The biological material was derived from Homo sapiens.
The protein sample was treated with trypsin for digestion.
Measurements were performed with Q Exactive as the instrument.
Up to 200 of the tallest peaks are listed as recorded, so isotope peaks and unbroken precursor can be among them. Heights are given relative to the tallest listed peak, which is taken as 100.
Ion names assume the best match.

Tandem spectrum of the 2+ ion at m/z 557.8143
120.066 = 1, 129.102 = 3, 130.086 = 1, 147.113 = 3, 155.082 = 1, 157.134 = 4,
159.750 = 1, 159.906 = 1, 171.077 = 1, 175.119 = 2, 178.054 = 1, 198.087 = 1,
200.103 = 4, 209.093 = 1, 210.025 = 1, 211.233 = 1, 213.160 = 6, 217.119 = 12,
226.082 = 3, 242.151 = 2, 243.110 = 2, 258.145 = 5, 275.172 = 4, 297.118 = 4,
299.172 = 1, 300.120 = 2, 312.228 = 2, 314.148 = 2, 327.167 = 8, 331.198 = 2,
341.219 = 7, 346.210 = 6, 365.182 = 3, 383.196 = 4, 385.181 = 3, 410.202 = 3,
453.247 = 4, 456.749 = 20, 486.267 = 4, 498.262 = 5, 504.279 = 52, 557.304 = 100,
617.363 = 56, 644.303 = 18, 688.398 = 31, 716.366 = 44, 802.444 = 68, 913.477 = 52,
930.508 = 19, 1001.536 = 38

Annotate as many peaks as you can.
y1-H2O (129.102), y1-NH3 (130.086), y1 (147.113), a2 (157.134), internal-AQ (200.103), internal-ALG (242.151), internal-QN (243.110), y2-NH3 (258.145), y2 (275.172), internal-NAL (299.172), internal-AQN (314.148), y3 (346.210), internal-AQNA (385.181), b4-NH3 (410.202), y9-H2O²⁺ (456.749), y5-H2O (486.267), y5 (504.279), y6 (617.363), y7 (688.398), y8 (802.444), y9-NH3 (913.477), y9 (930.508), y10 (1001.536)

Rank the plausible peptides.
1. LAQNALGTAQK (0.99)